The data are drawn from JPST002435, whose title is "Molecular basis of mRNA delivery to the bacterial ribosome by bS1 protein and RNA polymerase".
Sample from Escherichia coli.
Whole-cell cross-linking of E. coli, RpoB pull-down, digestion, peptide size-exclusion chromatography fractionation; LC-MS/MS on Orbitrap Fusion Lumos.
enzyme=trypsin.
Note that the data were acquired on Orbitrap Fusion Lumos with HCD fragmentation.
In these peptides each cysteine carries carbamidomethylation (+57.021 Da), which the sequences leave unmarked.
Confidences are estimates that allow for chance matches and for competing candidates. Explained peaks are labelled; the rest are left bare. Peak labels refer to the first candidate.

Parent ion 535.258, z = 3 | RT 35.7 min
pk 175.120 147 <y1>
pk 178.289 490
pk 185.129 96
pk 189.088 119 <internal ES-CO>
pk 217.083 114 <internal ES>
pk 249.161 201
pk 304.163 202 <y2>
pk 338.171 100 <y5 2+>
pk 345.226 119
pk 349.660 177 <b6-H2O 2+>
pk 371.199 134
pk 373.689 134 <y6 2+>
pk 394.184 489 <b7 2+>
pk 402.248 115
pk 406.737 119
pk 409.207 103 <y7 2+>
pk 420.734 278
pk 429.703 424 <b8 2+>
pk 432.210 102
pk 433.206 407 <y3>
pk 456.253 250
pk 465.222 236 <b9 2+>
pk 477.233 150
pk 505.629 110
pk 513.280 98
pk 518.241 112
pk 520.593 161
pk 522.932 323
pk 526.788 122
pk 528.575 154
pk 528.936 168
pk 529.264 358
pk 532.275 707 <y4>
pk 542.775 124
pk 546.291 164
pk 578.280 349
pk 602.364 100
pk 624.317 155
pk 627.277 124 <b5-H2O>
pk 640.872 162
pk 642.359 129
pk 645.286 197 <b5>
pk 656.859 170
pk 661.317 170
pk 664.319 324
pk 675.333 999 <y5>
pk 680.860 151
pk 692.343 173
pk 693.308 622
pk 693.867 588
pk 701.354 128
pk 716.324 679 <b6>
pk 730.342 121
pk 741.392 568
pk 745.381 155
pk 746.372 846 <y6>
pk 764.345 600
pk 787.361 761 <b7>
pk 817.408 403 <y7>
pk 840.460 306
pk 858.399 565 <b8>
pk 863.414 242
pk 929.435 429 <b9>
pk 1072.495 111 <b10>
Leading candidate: RE(me)EESAAAAE(me)VEER
Chance of being right: 25%
Other possibilities: REE(me)ESAAAAE(me)VEER (confidence 25%); REEE(me)SAAAAE(me)VEER (confidence 25%); R(me)EEESAAAAE(me)VEER (confidence 10%)
Localization is not certain.